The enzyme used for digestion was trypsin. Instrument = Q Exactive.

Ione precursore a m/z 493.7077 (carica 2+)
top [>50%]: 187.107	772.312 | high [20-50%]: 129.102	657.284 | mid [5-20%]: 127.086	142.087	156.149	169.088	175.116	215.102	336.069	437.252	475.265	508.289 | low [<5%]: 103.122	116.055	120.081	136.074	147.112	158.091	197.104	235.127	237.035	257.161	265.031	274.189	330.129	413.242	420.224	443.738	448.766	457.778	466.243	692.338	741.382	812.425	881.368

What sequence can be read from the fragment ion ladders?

The uncharged mass of the precursor at m/z 493.7077 (2+) is 985.401 Da.

For the y series, read from the C-terminus and start from water plus a proton (19.018):
y1 175.116: +156.098 = R
y2 274.189: +99.073 = V
y3 437.252: +163.063 = Y
y4 508.289: +71.037 = A
y5 657.284: +148.995 = C(+45.99)
y6 772.312: +115.028 = D
How far from the last y ion to MH+? 214.10 = a gap (could be D + V, in either order)

b ladder, starting at 1.007 for a proton, read from the N-terminus:
b2 215.102: +214.095 = a gap (could be D + V, in either order)
b3 330.129: +115.027 = D

These singly charged ions give only part of the sequence: (214.095 Da)DC(mmts)AYVR.

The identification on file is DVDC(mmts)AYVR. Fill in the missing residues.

DV accounts for the 214.095 gap (calc. 214.095).
Total: 985.400 Da calculated, 985.401 Da from the precursor.

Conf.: 99%
Peak identities: 175.116: y1, 274.189: y2, 437.252: y3, 508.289: y4, 657.284: y5, 772.312: y6, 215.102: b2, 330.129: b3, 158.091: y1-NH3, 257.161: y2-NH3, 420.224: y3-NH3, 187.107: a2, 237.035: int. DC(mmts)-CO, 265.031: int. DC(mmts), 336.069: int. DC(mmts)A, 136.074: imm(Y)